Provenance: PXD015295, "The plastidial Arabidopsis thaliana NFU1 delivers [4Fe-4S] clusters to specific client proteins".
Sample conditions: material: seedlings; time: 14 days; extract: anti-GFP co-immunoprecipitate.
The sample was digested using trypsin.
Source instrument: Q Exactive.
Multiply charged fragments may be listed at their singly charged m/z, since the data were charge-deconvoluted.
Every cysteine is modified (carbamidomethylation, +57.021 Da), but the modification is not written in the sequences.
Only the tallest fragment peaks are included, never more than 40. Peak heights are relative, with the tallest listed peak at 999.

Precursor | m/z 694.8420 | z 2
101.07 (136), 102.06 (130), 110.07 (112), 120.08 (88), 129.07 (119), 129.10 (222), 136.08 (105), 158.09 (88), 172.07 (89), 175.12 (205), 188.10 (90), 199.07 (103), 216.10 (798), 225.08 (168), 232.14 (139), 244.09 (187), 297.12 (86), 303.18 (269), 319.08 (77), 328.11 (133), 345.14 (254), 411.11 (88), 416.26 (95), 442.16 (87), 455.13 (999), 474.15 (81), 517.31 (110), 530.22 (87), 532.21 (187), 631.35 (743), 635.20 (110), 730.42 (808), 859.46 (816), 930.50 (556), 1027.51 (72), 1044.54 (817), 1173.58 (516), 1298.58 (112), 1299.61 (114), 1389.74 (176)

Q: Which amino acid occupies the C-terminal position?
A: R = arginine.

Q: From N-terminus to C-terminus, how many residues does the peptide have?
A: 13 residues.

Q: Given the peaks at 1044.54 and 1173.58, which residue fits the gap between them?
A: The spacing comes out at 129.04. That corresponds to glutamate (E), residue mass 129.04.

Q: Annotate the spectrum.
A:
1044.54	y10
859.46	y8
730.42	y7
216.10	b2
631.35	y6
930.50	y9
1173.58	y11
303.18	y3
345.14	b3
175.12	y1
244.09	internal NE
232.14	y2
101.07	internal AG-CO
328.11	b3-NH3
102.06	imm E
129.07	internal AG
517.31	y5
199.07	b2-NH3
416.26	y4
188.10	a2
158.09	y1-NH3
530.22	b5
442.16	b4-NH3
1027.51	y10-NH3

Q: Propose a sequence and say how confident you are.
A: TNENAQ[Deamidated]VNTLAGR (very high, 99%)

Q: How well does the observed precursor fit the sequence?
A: That is an error of +0.2 ppm, since the calculated m/z is 694.8419.

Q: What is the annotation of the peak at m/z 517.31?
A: The ion observed at m/z 517.31 is y5. It represents the last 5 residues (TLAGR), charge 1+.

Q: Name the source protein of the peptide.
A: 12S seed storage protein CRB (CRB, P15456), residues 395 to 407.

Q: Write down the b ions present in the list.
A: b2, b3 and b5.